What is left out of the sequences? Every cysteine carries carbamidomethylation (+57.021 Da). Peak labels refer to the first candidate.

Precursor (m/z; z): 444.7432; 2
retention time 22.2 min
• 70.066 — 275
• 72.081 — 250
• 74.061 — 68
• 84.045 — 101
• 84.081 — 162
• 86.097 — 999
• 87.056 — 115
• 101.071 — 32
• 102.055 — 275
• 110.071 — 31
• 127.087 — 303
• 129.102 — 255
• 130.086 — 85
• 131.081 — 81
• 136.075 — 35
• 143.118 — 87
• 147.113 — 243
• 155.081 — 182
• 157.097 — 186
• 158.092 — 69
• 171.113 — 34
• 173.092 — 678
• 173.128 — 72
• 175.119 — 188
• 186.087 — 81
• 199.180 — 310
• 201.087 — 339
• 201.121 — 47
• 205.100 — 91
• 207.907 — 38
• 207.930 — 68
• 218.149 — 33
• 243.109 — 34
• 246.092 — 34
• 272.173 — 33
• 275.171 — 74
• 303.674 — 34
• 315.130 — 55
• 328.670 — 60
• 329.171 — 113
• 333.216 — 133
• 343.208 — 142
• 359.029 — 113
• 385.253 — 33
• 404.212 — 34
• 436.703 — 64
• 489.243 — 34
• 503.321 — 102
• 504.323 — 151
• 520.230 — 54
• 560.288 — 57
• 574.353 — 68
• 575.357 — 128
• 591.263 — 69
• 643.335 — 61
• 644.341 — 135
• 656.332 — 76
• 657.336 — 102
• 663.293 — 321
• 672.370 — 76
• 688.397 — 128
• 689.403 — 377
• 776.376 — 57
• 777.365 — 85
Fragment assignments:
147.113: y1
333.216: y3
503.321: y5
574.353: y6
688.397: y7
201.087: b2
315.130: b3
129.102: y1-H2O
130.086: y1-NH3
173.092: a2
243.109: NAG internal
72.081: immonium V
84.045: immonium E-H2O
84.081: immonium K-NH3
86.097: immonium L/I
87.056: immonium N
102.055: immonium E
ID: AENAGLSVK
Confidence: 0.98
Lower-ranked matches: none close
Chemical formula: C37H65N11O14 | Calculated monoisotopic mass: 887.4712 Da | Error: +0.7 ppm | Bonds covered: 5 of 8 | Order not fixed by the main ion series: A1-E2, G5-L6, S7-V8

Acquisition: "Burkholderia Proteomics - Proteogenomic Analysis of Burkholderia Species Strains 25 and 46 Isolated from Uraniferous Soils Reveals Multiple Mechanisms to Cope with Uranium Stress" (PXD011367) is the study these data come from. Taxonomy: Burkholderia sp. H5.7(2011). Two Burkholderia strains isolated from uranium-contaminated soil were grown in microcosms with or without uranyl nitrate to study how they cope with uranium stress. Cell proteomes from treated and untreated cultures at day 1, the time of maximum uranium depletion, were compared by label-free shotgun proteomics alongside genome sequencing. Experimental condition: strain: SRS-46; genome: SAMN08567954; material: cells; treatment: uranyl nitrate; dose: 1000 µM uranium; time: 1 day; medium: 4 M medium with 0.04% yeast extract. For digestion, trypsin was used. Run on Q Exactive.